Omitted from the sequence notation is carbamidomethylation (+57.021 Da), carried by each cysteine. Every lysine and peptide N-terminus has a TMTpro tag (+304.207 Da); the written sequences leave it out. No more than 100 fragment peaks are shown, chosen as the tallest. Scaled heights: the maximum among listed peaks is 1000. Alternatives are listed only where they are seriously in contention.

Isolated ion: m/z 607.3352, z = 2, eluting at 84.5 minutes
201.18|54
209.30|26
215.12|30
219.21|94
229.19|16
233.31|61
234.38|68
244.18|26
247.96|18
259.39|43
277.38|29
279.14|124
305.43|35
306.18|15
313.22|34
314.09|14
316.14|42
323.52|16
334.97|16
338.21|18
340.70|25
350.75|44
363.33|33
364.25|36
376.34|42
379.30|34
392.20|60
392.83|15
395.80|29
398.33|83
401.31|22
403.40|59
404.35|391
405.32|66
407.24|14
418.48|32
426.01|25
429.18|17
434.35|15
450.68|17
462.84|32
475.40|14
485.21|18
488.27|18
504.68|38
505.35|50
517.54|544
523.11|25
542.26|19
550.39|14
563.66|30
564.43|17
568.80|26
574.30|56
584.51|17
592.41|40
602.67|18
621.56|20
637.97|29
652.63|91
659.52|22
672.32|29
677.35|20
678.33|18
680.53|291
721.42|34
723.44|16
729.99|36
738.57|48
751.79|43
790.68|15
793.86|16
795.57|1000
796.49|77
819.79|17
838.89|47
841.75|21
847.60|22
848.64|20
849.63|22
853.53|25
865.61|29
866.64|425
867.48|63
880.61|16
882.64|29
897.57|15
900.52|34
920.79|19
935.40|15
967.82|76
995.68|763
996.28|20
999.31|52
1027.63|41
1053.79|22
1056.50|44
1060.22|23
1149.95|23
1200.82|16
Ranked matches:
- VLYDAEIS (moderate)
- VLYDAELS (very weak)
Leucine and isoleucine cannot be told apart here.
Neutral mass: 1212.656 Da
Annotated peaks for the leading candidate: 219.21 (y2); 404.35 (b1); 517.54 (b2); 680.53 (b3); 795.57 (b4); 866.64 (b5); 995.68 (b6); 201.18 (y2-H2O); 401.31 (y4-H2O); 376.34 (a1); 652.63 (a3); 405.32 (b1 isotope); 796.49 (b4 isotope); 867.48 (b5 isotope)

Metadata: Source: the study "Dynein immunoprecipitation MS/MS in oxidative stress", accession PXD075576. The sample material stems from Homo sapiens. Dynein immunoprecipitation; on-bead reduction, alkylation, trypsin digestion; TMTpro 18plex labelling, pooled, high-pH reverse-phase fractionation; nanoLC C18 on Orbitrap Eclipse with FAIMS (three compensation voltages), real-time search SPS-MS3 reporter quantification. The digesting enzyme was trypsin. Recorded with HCD fragmentation (instrument: Orbitrap Eclipse). Fragment m/z values are accurate only to about 0.5.